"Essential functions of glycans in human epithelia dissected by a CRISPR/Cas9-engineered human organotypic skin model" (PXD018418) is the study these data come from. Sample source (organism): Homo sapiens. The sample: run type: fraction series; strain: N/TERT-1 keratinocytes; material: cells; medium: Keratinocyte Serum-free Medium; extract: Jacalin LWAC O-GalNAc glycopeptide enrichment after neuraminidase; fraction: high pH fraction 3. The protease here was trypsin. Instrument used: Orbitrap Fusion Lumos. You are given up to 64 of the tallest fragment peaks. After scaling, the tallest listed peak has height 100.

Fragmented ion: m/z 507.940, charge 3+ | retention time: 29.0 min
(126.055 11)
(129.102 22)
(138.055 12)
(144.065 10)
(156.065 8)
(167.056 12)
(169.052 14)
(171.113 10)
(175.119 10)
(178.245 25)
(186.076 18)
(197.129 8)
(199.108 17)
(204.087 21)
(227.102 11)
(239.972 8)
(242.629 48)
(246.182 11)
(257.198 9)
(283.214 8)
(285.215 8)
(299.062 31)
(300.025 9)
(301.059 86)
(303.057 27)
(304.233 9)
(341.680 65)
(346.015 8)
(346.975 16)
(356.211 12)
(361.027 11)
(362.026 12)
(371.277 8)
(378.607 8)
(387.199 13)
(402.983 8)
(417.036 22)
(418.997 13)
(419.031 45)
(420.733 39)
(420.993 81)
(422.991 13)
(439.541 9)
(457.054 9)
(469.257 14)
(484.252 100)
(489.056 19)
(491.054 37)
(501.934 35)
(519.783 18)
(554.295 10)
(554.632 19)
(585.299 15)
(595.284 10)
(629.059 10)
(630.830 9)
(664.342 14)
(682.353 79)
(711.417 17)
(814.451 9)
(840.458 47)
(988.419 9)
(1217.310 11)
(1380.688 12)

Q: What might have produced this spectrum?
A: KKPNATAEPTPPDR
Match confidence: almost certain, 99%
Alternative assignments: -

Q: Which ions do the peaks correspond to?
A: {"b2++": 129.102, "int(PT-CO)": 171.113, "y1": 175.119, "int(PT)": 199.108, "int(EP)": 227.102, "y4++": 242.629, "b2": 257.198, "y6++": 341.680, "b7++": 356.211, "y3": 387.199, "b8++": 420.733, "b9++": 469.257, "y4": 484.252, "precursor-H2O+++": 501.934, "b10++": 519.783, "y5": 585.299, "y6-H2O": 664.342, "y6": 682.353, "b7": 711.417, "b8": 840.458}